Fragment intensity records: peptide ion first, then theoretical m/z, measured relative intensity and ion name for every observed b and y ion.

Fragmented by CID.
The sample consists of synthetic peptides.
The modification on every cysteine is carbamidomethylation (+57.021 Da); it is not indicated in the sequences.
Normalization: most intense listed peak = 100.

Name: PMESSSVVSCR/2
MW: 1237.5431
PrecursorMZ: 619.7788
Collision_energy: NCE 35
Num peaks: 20
175.1190 1 y1
229.1005 17 b2
335.1496 10 y2
358.1431 30 b3
422.1816 52 y3
441.2109 1 y8 2+
445.1751 14 b4
505.7322 1 y9 2+
521.2501 62 y4
532.2072 10 b5
571.2524 5 y10 2+
707.3505 34 y6
718.3076 10 b7
794.3825 30 y7
817.3760 18 b8
881.4146 57 y8
904.4081 3 b9
1010.4572 100 y9
1064.4387 1 b10
1141.4977 13 y10

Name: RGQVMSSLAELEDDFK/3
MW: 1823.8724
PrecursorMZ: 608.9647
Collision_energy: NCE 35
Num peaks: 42
205.1077 2 y3 2+
214.1299 1 b2
221.1321 1 b4 2+
286.6523 5 b5 2+
294.1812 11 y2
327.1425 3 y5 2+
330.1683 2 b6 2+
342.1884 6 b3
373.6843 5 b7 2+
383.6845 6 y6 2+
409.2082 13 y3
430.2263 33 b8 2+
441.2568 13 b4
448.2058 11 y7 2+
465.7449 60 b9 2+
483.7244 24 y8 2+
524.2351 67 y4
530.2662 65 b10 2+
540.2664 14 y9 2+
572.2973 40 b5
583.7824 15 y10 2+
586.8082 100 b11 2+
627.2985 12 y11 2+
651.3295 58 b12 2+
653.2777 83 y5
659.3293 8 b6
708.8430 30 b13 2+
742.3529 7 y13 2+
746.3614 25 b7
766.3565 86 b14 2+
766.3618 86 y6
806.3821 20 y14 2+
839.8907 39 b15 2+
859.4454 26 b8
895.4044 52 y7
930.4825 17 b9
966.4415 46 y8
1059.5251 18 b10
1079.5255 2 y9
1166.5576 1 y10
1172.6093 1 b11
1253.5896 1 y11

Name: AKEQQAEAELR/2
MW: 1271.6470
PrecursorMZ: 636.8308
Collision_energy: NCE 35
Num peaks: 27
200.1394 12 b2
288.2030 59 y2
293.1532 1 b5 2+
309.1663 1 y5 2+
329.1819 16 b3
408.7141 1 y7 2+
417.2456 13 y3
428.7116 1 b8 2+
457.2405 7 b4
472.7434 2 y8 2+
488.2827 44 y4
493.2329 2 b9 2+
537.2647 2 y9 2+
549.7749 1 b10 2+
585.2991 19 b5
601.3122 32 y10 2+
617.3253 34 y5
656.3362 6 b6
688.3624 70 y6
785.3788 15 b7
816.4210 48 y7
856.4159 6 b8
944.4796 59 y8
985.4585 43 b9
1073.5222 100 y9
1098.5426 11 b10
1201.6172 1 y10

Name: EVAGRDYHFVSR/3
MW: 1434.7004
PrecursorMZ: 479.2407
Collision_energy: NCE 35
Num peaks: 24
175.1190 2 y1
229.1183 2 b2
254.6475 1 y4 2+
257.1426 1 b5 2+
262.1510 3 y2
323.1770 7 y5 2+
357.1768 2 b4
361.2194 9 y3
396.1878 2 b7 2+
404.7086 100 y6 2+
462.2221 3 y7 2+
464.7172 11 b8 2+
508.2878 33 y4
513.2780 1 b5
538.2514 4 b9 2+
540.2727 1 y8 2+
587.7856 1 b10 2+
604.3020 39 y10 2+
628.3049 36 b6
645.3467 1 y5
653.8362 2 y11 2+
791.3682 2 b7
808.4100 1 y6
928.4272 1 b8

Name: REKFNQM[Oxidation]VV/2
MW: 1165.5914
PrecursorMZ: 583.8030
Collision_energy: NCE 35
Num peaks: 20
217.1547 5 y2
281.1608 1 b4 2+
286.1510 19 b2
338.1823 6 b5 2+
364.1901 8 y3
402.2116 7 b6 2+
414.2459 17 b3
441.2311 1 y7 2+
475.7293 56 b7 2+
492.2487 3 y4
525.2635 100 b8 2+
561.3143 34 b4
606.2916 4 y5
675.3573 20 b5
753.3600 4 y6
803.4158 23 b6
881.4550 6 y7
950.4512 8 b7
1010.4976 1 y8
1049.5197 1 b8

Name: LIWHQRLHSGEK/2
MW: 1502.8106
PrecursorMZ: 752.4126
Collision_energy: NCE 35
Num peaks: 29
227.1754 1 b2
276.1554 3 y2
333.1768 12 y3
413.2547 3 b3
420.2089 40 y4
474.2823 2 b7 2+
477.7594 1 y8 2+
542.8118 17 b8 2+
546.2889 32 y9 2+
550.3137 14 b4
557.2678 25 y5
586.3278 12 b9 2+
614.8385 14 b10 2+
639.3286 73 y10 2+
670.3519 40 y6
678.3722 19 b5
679.3598 100 b11 2+
695.8705 20 y11 2+
826.4530 34 y7
834.4733 26 b6
947.5574 43 b7
954.5115 37 y8
1084.6163 63 b8
1091.5704 29 y9
1171.6483 8 b9
1228.6698 5 b10
1277.6498 13 y10
1357.7124 4 b11
1390.7339 1 y11

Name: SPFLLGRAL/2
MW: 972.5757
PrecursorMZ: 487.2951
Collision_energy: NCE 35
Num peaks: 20
185.0921 5 b2
203.1390 4 y2
265.1765 1 y5 2+
321.7185 1 y6 2+
332.1605 23 b3
359.2401 5 y3
386.2292 6 b7 2+
395.2527 23 y7 2+
416.2616 100 y4
421.7478 25 b8 2+
443.7791 17 y8 2+
445.2445 36 b4
529.3456 81 y5
558.3286 51 b5
615.3501 3 b6
642.4297 27 y6
771.4512 9 b7
789.4981 18 y7
842.4883 11 b8
886.5509 1 y8

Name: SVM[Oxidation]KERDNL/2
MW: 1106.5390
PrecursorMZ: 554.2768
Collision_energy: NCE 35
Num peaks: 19
187.1077 7 b2
246.1448 16 y2
259.1401 1 y4 2+
334.1431 8 b3
361.1718 1 y3
374.1945 1 b6 2+
431.7080 29 b7 2+
461.2266 100 y7 2+
462.2381 3 b4
488.7295 38 b8 2+
510.7608 6 y8 2+
517.2729 16 y4
591.2807 5 b5
646.3155 28 y5
747.3818 4 b6
774.4105 33 y6
862.4088 31 b7
921.4459 14 y7
976.4517 1 b8

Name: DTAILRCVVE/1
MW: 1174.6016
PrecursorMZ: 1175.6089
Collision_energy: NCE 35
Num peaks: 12
401.2031 1 b4
506.2279 1 y4
514.2871 1 b5
662.3290 1 y5
670.3882 5 b6
775.4131 2 y6
830.4189 2 b7
888.4971 1 y7
929.4873 4 b8
959.5342 3 y8
1028.5558 19 b9
1060.5819 100 y9

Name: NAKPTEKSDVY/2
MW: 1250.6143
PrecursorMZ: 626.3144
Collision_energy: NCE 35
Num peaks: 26
182.0812 1 y1
186.0873 2 b2
281.1496 4 y2
306.1554 1 y5 2+
314.1823 7 b3
385.2138 1 b7 2+
396.1765 1 y3
411.2350 2 b4
469.7269 2 y8 2+
483.2086 1 y4
486.2433 17 b9 2+
512.2827 2 b5
533.7744 34 y9 2+
535.7775 35 b10 2+
569.2930 4 y10 2+
611.3035 5 y5
641.3253 7 b6
740.3461 3 y6
769.4203 6 b7
841.3938 2 y7
856.4523 1 b8
938.4465 100 y8
971.4792 7 b9
1066.5415 3 y9
1070.5476 2 b10
1137.5786 1 y10

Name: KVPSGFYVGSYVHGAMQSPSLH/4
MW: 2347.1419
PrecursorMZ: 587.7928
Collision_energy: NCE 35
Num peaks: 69
227.1264 1 y4 2+
228.1707 2 b2
235.1421 1 b5 2+
269.1608 1 y2
270.6425 1 y5 2+
308.6763 1 b6 2+
325.2234 1 b3
334.6718 1 y6 2+
355.5029 1 y10 3+
356.1928 1 y3
388.5257 1 y11 3+
390.2080 13 b7 2+
400.1920 3 y7 2+
412.2554 1 b4
435.7105 1 y8 2+
439.7422 46 b8 2+
453.2456 10 y4
464.2213 1 y9 2+
468.2529 11 b9 2+
469.2769 4 b5
471.8908 1 y13 3+
474.5786 1 b13 3+
490.8980 5 y14 3+
493.5858 1 b14 3+
511.7689 8 b10 2+
517.2648 1 b15 3+
523.9208 22 y15 3+
532.7507 4 y10 2+
540.2776 11 y5
578.2753 26 y16 3+
582.2849 1 y11 2+
593.3006 1 b11 2+
603.6312 5 b17 3+
616.3453 14 b6
627.2980 6 y17 3+
632.6418 17 b18 3+
642.8348 1 b12 2+
646.3052 1 y18 3+
663.8166 6 y12 2+
668.3362 4 y6
675.3159 2 y19 3+
694.0034 1 b20 3+
707.3326 20 y13 2+
707.6668 20 y20 3+
711.3643 1 b13 2+
731.6981 3 b21 3+
735.8433 100 y14 2+
739.8750 9 b14 2+
775.3936 16 b15 2+
779.4086 25 b7
785.3776 19 y15 2+
799.3767 3 y7
840.9138 6 b16 2+
866.9092 4 y16 2+
870.4138 1 y8
878.4771 4 b8
904.9431 3 b17 2+
927.4353 1 y9
935.4985 1 b9
940.4434 1 y17 2+
948.4591 2 b18 2+
968.9542 1 y18 2+
1012.4702 1 y19 2+
1022.5306 1 b10
1040.5015 1 b20 2+
1060.9966 1 y20 2+
1064.4941 1 y10
1110.5308 1 y21 2+
1478.7427 1 b14

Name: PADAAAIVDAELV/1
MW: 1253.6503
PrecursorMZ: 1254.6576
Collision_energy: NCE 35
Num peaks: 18
355.1612 1 b4
426.1983 5 b5
431.2500 1 y4
497.2354 11 b6
546.2770 1 y5
610.3195 23 b7
645.3454 1 y6
709.3879 25 b8
758.4294 1 y7
824.4149 24 b9
829.4666 1 y8
895.4520 22 b10
900.5037 1 y9
971.5408 1 y10
1024.4945 91 b11
1086.5677 1 y11
1137.5786 100 b12
1157.6049 1 y12